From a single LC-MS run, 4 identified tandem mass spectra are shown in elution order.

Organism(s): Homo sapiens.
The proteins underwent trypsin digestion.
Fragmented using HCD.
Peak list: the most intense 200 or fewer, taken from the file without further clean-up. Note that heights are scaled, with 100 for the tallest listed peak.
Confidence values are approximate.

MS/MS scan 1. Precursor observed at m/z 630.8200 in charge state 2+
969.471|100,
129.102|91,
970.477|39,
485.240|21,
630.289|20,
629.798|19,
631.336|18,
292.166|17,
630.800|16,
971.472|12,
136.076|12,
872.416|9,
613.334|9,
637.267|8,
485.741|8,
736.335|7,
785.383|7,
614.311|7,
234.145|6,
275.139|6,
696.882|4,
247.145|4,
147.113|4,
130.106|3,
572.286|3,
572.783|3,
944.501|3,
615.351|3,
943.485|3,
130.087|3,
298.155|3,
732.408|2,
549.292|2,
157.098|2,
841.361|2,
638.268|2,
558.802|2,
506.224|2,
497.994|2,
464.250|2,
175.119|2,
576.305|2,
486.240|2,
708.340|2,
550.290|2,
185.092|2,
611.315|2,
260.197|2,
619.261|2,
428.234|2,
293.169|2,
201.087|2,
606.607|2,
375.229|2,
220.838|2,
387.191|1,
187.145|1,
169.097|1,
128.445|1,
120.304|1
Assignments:
969.471: y(9)
129.102: y(1)-H2O
970.477: y(9) 13C
485.240: y(9)++
292.166: b(2)
971.472: y(9) 13C2
136.076: imm. Y
872.416: y(8)
637.267: PSSSFM internal
485.741: y(9)++ 13C
785.383: y(7)
234.145: y(2)
275.139: b(2)-NH3
147.113: y(1)
130.106: y(1)-H2O 13C
130.087: y(1)-NH3
549.292: y(10)++
157.098: PS-CO internal
638.268: PSSSFM internal 13C
506.224: PSSSF internal
464.250: y(4)
486.240: y(9)++ 13C2
185.092: PS internal
611.315: y(5)
293.169: b(2) 13C
Potential peptides:
#1 YKPSSSFMVSK, 99%
Mass error: +2.7 ppm | Taxon: Homo sapiens

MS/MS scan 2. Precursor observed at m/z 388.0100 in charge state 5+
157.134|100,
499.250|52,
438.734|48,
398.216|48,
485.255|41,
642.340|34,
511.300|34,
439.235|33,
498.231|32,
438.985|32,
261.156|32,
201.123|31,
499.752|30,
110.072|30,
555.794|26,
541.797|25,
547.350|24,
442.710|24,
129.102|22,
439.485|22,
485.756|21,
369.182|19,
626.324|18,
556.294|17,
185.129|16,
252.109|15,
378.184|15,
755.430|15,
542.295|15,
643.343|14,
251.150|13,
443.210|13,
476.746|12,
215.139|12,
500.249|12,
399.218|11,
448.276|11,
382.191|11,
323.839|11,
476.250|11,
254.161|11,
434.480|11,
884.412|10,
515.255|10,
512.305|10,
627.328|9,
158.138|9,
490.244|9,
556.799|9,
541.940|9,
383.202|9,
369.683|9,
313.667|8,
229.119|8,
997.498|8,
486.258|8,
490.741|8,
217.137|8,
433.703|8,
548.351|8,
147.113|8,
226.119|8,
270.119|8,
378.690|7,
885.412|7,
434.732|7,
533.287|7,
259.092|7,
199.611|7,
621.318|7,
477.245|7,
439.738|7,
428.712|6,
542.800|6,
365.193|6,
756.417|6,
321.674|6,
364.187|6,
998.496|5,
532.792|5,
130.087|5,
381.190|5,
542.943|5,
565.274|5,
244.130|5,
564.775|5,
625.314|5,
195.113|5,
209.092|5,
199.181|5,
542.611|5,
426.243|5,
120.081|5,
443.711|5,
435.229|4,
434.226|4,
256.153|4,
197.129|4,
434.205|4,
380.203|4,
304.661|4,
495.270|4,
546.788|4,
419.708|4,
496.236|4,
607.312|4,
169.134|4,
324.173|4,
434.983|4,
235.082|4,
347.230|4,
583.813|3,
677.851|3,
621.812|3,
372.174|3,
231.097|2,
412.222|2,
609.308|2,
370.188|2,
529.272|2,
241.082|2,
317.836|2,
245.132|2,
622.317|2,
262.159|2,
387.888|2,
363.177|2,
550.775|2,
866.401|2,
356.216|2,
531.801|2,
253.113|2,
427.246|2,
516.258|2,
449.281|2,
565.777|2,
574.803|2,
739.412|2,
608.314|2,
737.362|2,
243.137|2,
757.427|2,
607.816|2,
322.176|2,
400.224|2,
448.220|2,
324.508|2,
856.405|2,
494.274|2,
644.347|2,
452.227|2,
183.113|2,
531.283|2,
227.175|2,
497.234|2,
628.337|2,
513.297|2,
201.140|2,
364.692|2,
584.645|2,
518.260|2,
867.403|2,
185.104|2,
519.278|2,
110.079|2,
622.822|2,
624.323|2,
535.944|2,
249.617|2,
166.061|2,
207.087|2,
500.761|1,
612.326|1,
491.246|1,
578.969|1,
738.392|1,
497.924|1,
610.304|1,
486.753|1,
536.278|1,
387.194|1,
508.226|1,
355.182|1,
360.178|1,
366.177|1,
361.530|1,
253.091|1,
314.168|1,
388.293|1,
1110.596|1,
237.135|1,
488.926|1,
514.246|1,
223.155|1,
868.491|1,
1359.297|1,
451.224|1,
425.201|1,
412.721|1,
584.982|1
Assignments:
157.134: a(2)
398.216: y(3)
642.340: y(5)
511.300: y(4)
498.231: PRED internal
261.156: y(2)
110.072: imm. H
129.102: y(1)-H2O
626.324: PREDK internal
185.129: b(2)
755.430: y(6)
643.343: y(5) 13C
399.218: y(3) 13C
382.191: MLH internal
512.305: y(4) 13C
627.328: PREDK internal 13C
158.138: a(2) 13C
383.202: PRE internal
147.113: y(1)
199.611: y(3)++
365.193: LHN internal
321.674: y(5)++
130.087: y(1)-NH3
381.190: y(3)-NH3
244.130: y(2)-NH3
625.314: y(5)-NH3
426.243: y(7)-NH3++
256.153: y(4)++
380.203: y(3)-H2O
496.236: MLHN internal
372.174: EEI internal
529.272: REDK internal
245.132: y(2)-NH3 13C
262.159: y(2) 13C
356.216: EIL internal
322.176: y(5)++ 13C
400.224: y(3) 13C2
494.274: y(4)-NH3
644.347: y(5) 13C2
628.337: PREDK internal 13C2
584.645: y(14)+++
738.392: y(6)-NH3
584.982: y(14)+++ 13C
Potential peptides:
#1 AIPREDKEEILMLHNK, 90%
Mass error: -5.8 ppm | Taxon: Homo sapiens

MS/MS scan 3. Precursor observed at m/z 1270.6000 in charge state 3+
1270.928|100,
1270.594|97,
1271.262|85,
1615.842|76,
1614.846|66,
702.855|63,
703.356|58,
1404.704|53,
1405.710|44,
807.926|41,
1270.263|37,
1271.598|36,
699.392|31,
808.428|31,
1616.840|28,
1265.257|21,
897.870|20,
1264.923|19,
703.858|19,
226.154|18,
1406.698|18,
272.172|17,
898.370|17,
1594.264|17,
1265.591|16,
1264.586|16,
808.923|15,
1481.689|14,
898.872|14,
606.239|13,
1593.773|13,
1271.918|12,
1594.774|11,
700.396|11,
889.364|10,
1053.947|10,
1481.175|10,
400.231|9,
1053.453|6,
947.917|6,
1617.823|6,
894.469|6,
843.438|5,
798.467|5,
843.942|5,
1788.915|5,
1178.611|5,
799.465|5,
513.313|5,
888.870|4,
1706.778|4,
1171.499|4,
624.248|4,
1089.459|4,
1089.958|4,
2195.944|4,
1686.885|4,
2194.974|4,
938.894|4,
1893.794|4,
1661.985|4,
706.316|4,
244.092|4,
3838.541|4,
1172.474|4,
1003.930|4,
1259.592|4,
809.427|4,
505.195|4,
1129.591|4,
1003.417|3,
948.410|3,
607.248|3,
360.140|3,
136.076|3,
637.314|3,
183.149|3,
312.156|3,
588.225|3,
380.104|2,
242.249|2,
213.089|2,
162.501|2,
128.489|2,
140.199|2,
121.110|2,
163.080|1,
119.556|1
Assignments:
1270.928: precursor+++ 13C2
1270.594: precursor+++ 13C
1271.262: precursor+++ 13C3
1615.842: y(13) 13C
1614.846: y(13)
702.855: y(11)++
703.356: y(11)++ 13C
1404.704: y(11)
1405.710: y(11) 13C
807.926: y(13)++
1270.263: precursor+++
699.392: y(5)
808.428: y(13)++ 13C
1616.840: y(13) 13C2
1265.257: precursor-NH3+++ 13C2
897.870: b(15)++
1264.923: precursor-NH3+++ 13C
703.858: y(11)++ 13C2
226.154: PK internal
272.172: y(2)
898.370: b(15)++ 13C
1265.591: precursor-NH3+++ 13C3
1264.586: precursor-NH3+++
808.923: y(13)++ 13C2
898.872: b(15)++ 13C2
606.239: b(5)-H2O
700.396: y(5) 13C
889.364: b(15)-NH3++
1053.947: b(18)-NH3++
400.231: y(3)
1053.453: b(18)-H2O++
843.438: y(14)++
798.467: y(6)
843.942: y(14)++ 13C
1178.611: y(9)
799.465: y(6) 13C
513.313: y(4)
888.870: b(15)-H2O++
624.248: b(5)
1089.459: b(19)-NH3++
1089.958: b(19)-NH3++ 13C
2194.974: b(19)
938.894: b(16)-NH3++
1893.794: b(16)
706.316: PEENHV internal
244.092: NE internal
1259.592: y(21)++
809.427: y(13)++ 13C3
505.195: b(4)-H2O
1003.417: b(17)-NH3++
607.248: PEENH internal
360.140: b(3)
136.076: imm. Y
Potential peptides:
#1 EETYTPKPETDEMNEVETAPIPEENHVWLQPR as its M+1 isotope, 85%
#2 EETYTPKPETDEMN(deam)EVETAPIPEENHVWLQPR, 5%
Taxon: Homo sapiens

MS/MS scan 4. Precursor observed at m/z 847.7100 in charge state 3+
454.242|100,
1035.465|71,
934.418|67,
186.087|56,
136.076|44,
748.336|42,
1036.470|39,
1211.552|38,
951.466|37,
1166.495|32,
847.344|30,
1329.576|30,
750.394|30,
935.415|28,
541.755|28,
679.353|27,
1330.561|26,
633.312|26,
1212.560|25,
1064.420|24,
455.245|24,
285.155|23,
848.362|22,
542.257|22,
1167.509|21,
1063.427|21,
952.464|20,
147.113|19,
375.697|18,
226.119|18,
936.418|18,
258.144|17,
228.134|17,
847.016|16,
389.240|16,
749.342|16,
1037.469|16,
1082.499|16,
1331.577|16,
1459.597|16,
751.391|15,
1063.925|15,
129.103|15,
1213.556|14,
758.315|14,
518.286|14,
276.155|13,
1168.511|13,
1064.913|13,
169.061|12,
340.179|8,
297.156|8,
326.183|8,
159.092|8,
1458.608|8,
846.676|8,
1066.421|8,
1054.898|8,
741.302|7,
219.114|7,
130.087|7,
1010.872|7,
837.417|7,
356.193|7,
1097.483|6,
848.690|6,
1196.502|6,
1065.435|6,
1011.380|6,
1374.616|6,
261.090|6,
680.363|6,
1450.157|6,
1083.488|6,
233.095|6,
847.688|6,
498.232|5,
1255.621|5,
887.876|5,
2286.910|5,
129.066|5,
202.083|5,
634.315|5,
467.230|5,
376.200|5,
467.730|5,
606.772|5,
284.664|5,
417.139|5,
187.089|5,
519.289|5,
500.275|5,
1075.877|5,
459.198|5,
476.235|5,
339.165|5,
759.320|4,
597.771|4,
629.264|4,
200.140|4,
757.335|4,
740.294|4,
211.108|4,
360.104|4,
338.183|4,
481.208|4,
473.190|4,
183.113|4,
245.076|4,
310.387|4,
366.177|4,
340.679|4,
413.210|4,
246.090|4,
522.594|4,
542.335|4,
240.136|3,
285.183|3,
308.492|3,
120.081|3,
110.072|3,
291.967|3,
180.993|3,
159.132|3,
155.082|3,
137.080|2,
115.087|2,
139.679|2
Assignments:
1035.465: y(8)
934.418: y(7)
136.076: imm. Y
748.336: y(6)
1036.470: y(8) 13C
1166.495: y(9)
1329.576: y(10)
935.415: y(7) 13C
633.312: y(5)
147.113: y(1)
936.418: y(7) 13C2
258.144: y(2)-H2O
389.240: y(3)
749.342: y(6) 13C
1037.469: y(8) 13C2
129.103: y(1)-H2O
518.286: y(4)
276.155: y(2)
297.156: PQA internal
159.092: imm. W
1458.608: y(11)
130.087: y(1)-NH3
356.193: QVQ internal
1083.488: b(10)
498.232: PQASN internal
634.315: y(5) 13C
417.139: WDD internal
519.289: y(4) 13C
500.275: y(4)-H2O
459.198: y(7)-NH3++
360.104: DDE internal
473.190: DDEL internal
137.080: imm. Y 13C
Potential peptides:
#1 (ac)-GQVQPQASNMEYMTWDDELEK, 90%
Mass error: +9.7 ppm | Taxon: Homo sapiens